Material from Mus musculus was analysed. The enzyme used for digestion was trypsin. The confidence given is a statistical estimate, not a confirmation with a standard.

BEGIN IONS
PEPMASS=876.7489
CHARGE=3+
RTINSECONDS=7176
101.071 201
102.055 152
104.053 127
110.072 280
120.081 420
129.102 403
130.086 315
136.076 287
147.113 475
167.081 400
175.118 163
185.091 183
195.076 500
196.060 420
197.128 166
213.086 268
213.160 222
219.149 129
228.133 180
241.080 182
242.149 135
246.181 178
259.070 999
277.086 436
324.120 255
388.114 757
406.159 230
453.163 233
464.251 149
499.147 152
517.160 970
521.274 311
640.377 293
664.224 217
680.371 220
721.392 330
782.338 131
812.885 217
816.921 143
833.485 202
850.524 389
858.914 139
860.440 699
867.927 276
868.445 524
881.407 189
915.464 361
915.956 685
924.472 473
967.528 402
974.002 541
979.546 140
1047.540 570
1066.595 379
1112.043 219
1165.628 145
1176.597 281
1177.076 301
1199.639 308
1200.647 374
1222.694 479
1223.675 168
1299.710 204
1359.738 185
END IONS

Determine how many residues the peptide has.
It has 24 residues.

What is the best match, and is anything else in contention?
EM(+15.99)EEFVQSSGEHGVVVFSLGSMVK
Certainty: 0.99

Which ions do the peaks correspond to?
Imm-Q = 101.071 | a1+ = 102.055 | Imm-M = 104.053 | Imm-H = 110.072 | Imm-F = 120.081 | y1-H2O+ = 129.102 | y1-NH3+ = 130.086 | y1+ = 147.113 | b2-CH4SO+ = 213.086 | int VQ = 228.133 | y2+ = 246.181 | b2-H2O+ = 259.070 | b2+ = 277.086 | b3-H2O+ = 388.114 | int EEF = 406.159 | y4+ = 464.251 | b4-H2O+ = 517.160 | y5+ = 521.274 | b5-H2O+ = 664.224 | y13++ = 680.371 | y7+ = 721.392 | y16++ = 816.921 | y17++ = 860.440 | y8+ = 868.445 | y18-H2O++ = 915.464 | y18-NH3++ = 915.956 | y18++ = 924.472 | y9+ = 967.528 | y19++ = 974.002 | y20++ = 1047.540 | y10+ = 1066.595 | y21++ = 1112.043 | y22++ = 1176.597 | y12+ = 1222.694 | y13+ = 1359.738